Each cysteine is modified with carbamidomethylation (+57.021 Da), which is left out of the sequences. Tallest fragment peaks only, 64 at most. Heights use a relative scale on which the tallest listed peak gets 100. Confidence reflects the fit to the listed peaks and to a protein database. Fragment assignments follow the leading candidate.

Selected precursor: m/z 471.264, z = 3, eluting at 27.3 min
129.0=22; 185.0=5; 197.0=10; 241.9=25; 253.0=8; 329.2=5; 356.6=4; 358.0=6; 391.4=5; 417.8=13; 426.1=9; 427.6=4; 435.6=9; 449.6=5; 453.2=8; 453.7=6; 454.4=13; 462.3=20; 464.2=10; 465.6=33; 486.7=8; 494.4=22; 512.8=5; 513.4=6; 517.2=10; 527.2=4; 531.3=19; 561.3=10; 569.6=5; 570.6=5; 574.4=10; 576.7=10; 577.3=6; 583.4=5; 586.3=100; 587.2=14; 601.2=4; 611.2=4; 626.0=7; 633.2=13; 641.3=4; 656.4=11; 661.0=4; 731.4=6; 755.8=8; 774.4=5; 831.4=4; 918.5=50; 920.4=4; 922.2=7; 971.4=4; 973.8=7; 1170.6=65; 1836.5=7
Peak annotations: 462.3 (y4), 561.3 (y5 +V), 918.5 (y8 +YGH), 1170.6 (y10 +HD), 586.3 (y10 2+), 241.9 (b2 +IK), 494.4 (b4 +HD), 329.2 (b5 2+ +Y), 358.0 (b6 2+ +G), 426.1 (b7 2+ +H), 633.2 (b11 2+), 129.0 (y1-H2O), 576.7 (y10-H2O 2+), 517.2 (y9 2+ or b9-H2O 2+), 465.6 (precursor-H2O 3+)
Assignment: IKHDYGHVTLTK
Match probability: 99%
PTMs: none
Bond coverage: 7 of 11
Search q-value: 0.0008
From protein: Carbon monoxide dehydrogenase (cooS, A0A975GQA3)
Protein positions: 447-458
Protein's organism: Desulfonema magnum
Order not fixed by the main ion series: I1-K2, H3-D4, T9-T11

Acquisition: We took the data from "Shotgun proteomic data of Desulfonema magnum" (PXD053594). Sample organism: Desulfonema magnum str. Montpellier. Recorded for this sample: material: cells; medium: benzoate; extract: whole-cell lysate, in-solution tryptic digest (shotgun). Enzyme used for proteolysis: trypsin. The experiment used Bruker Daltonics amaZon series as its mass spectrometer. Fragment m/z values are accurate only to about 0.5.